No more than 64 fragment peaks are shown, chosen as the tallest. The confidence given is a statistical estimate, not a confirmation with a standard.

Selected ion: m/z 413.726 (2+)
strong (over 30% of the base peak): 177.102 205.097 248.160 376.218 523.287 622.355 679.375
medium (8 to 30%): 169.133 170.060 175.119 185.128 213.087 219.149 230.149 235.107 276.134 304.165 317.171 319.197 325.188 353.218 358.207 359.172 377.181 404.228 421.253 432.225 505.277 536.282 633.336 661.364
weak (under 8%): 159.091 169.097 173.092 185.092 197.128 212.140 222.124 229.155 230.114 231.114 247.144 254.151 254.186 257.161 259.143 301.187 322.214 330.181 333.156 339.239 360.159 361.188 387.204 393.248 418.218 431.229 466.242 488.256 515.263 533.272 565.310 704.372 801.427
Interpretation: FGVFGATK
Confidence: 99%
Alternatives: none close
PTMs: none; Monoisotopic mass: 825.4385 Da; Backbone bonds with an ion: 6 of 7; Source protein: Large ribosomal subunit protein bL31 (rpmE, Q9HUD0); Protein positions: 64-71; Protein's organism: Pseudomonas aeruginosa; Observed mass: 825.437 Da
Annotation: 248.160 (y2 +TK); 319.197 (y3 +A); 376.218 (y4 +G); 523.287 (y5 +F); 622.355 (y6 +V); 679.375 (y7 +G); 205.097 (b2 +FG); 304.165 (b3 +V); 230.149 (y2-H2O); 301.187 (y3-H2O); 358.207 (y4-H2O); 505.277 (y5-H2O); 661.364 (y7-H2O); 177.102 (a2); 173.092 (int. AT); 219.149 (int. VF-CO); 230.114 (int. GAT); 247.144 (int. VF); 276.134 (int. FGA); 361.188 (int. GVFG); 377.181 (int. FGAT)
Another precursor seems to contribute: LKPVPAPDFVR, 3+, precursor 413.58. Ions: 175.119 (y1); 339.239 (b3); 421.253 (y3); 536.282 (y4); 633.336 (y5); 704.372 (y6); 801.427 (y7)

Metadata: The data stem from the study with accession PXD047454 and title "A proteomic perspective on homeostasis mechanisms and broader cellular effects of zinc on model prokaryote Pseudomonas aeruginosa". Species sampled: Pseudomonas aeruginosa PAO1. The digestion used trypsin. The instrument was Q Exactive.